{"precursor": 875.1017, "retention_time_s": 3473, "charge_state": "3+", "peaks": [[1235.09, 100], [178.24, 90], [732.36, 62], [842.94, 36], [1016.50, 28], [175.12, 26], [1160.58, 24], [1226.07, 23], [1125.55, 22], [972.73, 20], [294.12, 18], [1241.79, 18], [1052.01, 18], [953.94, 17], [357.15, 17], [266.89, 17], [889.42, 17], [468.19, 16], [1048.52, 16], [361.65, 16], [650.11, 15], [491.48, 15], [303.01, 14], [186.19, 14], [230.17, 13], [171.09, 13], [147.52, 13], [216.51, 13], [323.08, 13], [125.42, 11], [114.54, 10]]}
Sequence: VK(tmt)MEEQADQMRQQAEAFQAR
Match probability: 0.90
Other candidates: none
Error: -0.5 ppm
Bonds covered: 8 of 19
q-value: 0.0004
Interpreted peaks: y(12)++ at 732.36; b(15)++ at 1016.50; y(1) at 175.12; b(8) at 1160.58; b(17)++ at 1125.55; b(16)++ at 1052.01; y(16)++ at 953.94; y(15)++ at 889.42; y(9) at 1048.52; cleaved tag at 230.17

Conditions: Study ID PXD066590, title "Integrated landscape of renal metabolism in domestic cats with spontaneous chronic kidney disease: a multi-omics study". The origin of the sample is Felis catus. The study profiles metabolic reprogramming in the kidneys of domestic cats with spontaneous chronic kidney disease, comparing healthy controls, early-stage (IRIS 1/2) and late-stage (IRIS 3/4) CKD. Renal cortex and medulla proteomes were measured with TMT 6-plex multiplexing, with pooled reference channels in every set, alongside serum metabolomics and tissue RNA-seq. Conditions of this sample: material: kidney cortex. Digestion was done with trypsin. Instrument: Orbitrap Fusion Lumos.